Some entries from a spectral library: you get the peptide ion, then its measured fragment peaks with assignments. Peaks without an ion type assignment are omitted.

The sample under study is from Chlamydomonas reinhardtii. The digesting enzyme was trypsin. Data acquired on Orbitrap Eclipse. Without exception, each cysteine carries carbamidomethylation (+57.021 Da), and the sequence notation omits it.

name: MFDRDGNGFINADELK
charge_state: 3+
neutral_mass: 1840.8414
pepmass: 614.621
Mass;height (%);label
186.087;5;internal-NA
228.134;6;internal-IN
245.077;4;internal-DE
251.121;13;a2
260.197;10;y2
279.116;5;b2
371.229;5;y3-18
389.239;6;y3
401.719;10;y7(2+)
430.157;9;internal-NADE
438.176;4;b8-18(2+)
438.668;3;b8-17(2+)
447.182;8;b8(2+)
504.266;12;y4
511.711;9;b9-18(2+)
512.205;6;b9-17(2+)
520.716;7;b9(2+)
568.254;3;b10-18(2+)
568.748;3;b10-17(2+)
575.303;20;y5
577.258;4;b10(2+)
608.618;17;prec-18(3+)
634.280;4;b11(2+)
672.320;8;y6-17
689.346;100;y6
782.373;17;y14(2+)
802.430;63;y7
836.335;4;b7
847.400;4;y15-17(2+)
855.907;27;y15(2+)
865.363;4;a8
875.345;2;b8-18
876.333;3;b8-17
893.357;42;b8
949.499;7;y8
1012.431;8;a9
1022.414;3;b9-18
1023.398;11;b9-17
1040.425;46;b9
Posterior probability: 99%

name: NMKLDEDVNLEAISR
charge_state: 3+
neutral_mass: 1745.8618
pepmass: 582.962
Mass;height (%);label
175.119;8;y1
200.139;9;internal-NL-28
214.118;4;internal-VN
215.139;2;internal-LE-28
218.096;8;a2
228.134;8;internal-NL
243.134;5;internal-LE
245.124;5;y2-17
246.090;7;b2
262.151;16;y2
344.703;5;y6(2+)
357.159;4;b3-17
357.176;2;internal-NLE
358.208;3;y3-17
360.104;2;internal-DED
374.186;3;b3
375.235;25;y3
401.724;3;y7(2+)
423.687;14;b7(2+)
446.272;92;y4
470.243;2;b4-17
473.188;3;internal-LDED
473.221;5;b8(2+)
487.270;7;b4
521.730;2;b9-17(2+)
530.243;18;b9(2+)
557.305;7;y5-18
575.315;100;y5
577.289;5;prec-17(3+)
586.785;12;b10(2+)
602.295;4;b5
642.794;2;b11-17(2+)
651.306;3;b11(2+)
688.399;41;y6
714.313;2;b6-17
731.340;8;b6
751.396;2;y13(2+)
785.416;9;y7-17
802.442;50;y7
828.357;5;b7-18
829.342;3;b7-17
846.366;67;b7
927.424;4;b8-18
945.434;20;b8
1041.466;2;b9-18
1042.453;4;b9-17
1059.477;32;b9
Posterior probability: 99%